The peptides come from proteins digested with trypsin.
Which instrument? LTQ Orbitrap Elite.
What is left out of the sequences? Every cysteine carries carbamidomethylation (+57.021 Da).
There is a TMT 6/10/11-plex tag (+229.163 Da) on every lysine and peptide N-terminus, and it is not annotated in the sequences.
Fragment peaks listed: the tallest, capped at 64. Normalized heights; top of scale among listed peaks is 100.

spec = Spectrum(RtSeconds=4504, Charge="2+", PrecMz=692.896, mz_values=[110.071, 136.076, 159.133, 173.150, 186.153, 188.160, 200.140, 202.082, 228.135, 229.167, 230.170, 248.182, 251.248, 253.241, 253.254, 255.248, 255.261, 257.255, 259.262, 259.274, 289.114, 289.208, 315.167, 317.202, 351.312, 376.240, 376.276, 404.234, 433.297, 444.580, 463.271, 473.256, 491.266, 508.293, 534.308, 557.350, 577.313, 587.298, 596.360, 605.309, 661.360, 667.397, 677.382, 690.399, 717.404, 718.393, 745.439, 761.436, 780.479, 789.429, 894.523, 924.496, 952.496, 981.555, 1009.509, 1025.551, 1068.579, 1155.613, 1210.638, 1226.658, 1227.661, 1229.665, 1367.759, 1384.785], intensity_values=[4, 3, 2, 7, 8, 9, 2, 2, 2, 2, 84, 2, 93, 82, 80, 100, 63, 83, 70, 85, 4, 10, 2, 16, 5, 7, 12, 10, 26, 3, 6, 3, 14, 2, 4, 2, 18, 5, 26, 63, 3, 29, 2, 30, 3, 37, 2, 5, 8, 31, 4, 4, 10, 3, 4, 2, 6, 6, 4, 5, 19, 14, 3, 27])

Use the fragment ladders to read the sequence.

Charge 2+ and m/z 692.896 put the neutral mass of the precursor at 1383.777 Da.

y series read C-terminus first; origin at water plus a proton (19.018):
y1 376.276: +357.258 = K(+229.16)
y2 433.297: +57.021 = G
y3 596.360: +163.063 = Y
y4 667.397: +71.037 = A
y5 780.479: +113.082 = L/I
y6 894.523: +114.044 = N
y7 981.555: +87.032 = S
y8 1068.579: +87.024 = S
Subtracting the last y ion from MH+: 316.21 = S with the terminal +229.16

b series from the N-terminal end, starting value H+ (1.007):
b1 317.202: +316.195 = S with the terminal +229.16
b2 404.234: +87.032 = S
b3 491.266: +87.032 = S
b4 605.309: +114.043 = N
b5 718.393: +113.084 = L/I
b6 789.429: +71.036 = A
b7 952.496: +163.067 = Y
b8 1009.509: +57.013 = G
Last b ion to whole peptide (MH+, less water): 357.27 = K(+229.16)

The peptide matched here is SSSNIAYGK; its mass is calculated as 1383.776 Da. The masses do not tell L from I, so that choice is not read from the ladders.

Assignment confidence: almost certain, 99%
Labelled peaks:
136.076 → imm Y
230.170 → intact tag
289.114 → internal-SSN
289.208 → a1
315.167 → internal-SNI
317.202 → b1
376.240 → a2
376.276 → y1
404.234 → b2
433.297 → y2
463.271 → a3
473.256 → b3-18
491.266 → b3
577.313 → a4
587.298 → b4-18
596.360 → y3
605.309 → b4
667.397 → y4
690.399 → a5
718.393 → b5
761.436 → a6
780.479 → y5
789.429 → b6
894.523 → y6
924.496 → a7
952.496 → b7
981.555 → y7
1009.509 → b8
1068.579 → y8
1384.785 → precursor